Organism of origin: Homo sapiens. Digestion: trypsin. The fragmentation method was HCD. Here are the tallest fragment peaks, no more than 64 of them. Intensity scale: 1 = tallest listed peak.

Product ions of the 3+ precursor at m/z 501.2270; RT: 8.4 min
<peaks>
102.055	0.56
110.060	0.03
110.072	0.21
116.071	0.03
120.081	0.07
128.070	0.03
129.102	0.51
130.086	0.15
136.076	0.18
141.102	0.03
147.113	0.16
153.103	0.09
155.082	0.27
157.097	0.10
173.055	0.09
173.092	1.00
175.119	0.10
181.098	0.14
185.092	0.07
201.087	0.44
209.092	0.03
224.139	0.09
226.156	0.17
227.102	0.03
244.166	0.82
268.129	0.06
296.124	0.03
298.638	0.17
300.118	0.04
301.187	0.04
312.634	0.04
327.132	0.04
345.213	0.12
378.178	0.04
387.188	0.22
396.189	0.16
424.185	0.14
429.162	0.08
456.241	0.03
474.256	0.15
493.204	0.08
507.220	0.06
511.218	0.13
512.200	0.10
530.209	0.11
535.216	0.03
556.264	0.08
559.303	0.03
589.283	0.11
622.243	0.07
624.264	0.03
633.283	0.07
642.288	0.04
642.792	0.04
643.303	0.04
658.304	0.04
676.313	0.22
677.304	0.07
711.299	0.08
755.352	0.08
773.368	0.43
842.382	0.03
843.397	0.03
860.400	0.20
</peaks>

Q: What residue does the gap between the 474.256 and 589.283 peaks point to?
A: Gap 115.027: asparagine (N) with deamidation, residue mass 115.027.

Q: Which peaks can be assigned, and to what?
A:
173.09  a2
244.17  y2
102.06  imm. E
129.10  y1-H2O
201.09  b2
773.37  y7
676.31  y6
387.19  y7 2+
860.40  y8
226.16  y2-H2O
147.11  y1
396.19  y12 3+
130.09  y1-NH3
474.26  y4
345.21  y3
530.21  int. PSN[+0.9840]ET
589.28  y5
157.10  int. PS-CO
173.06  int. DG
556.26  y11-H2O 2+
711.30  b8-H2O
429.16  int. PSN[+0.9840]E
755.35  y7-H2O
185.09  int. PS
378.18  y7-H2O 2+
642.79  y13-H2O 2+ iso1
642.29  y13-H2O 2+
658.30  y6-H2O
300.12  int. PSN[+0.9840]
842.38  y8-H2O
624.26  b7-H2O
456.24  y4-H2O

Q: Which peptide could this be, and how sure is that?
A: AEDGATPSPSN[+0.9840]ETPK, confident, 99%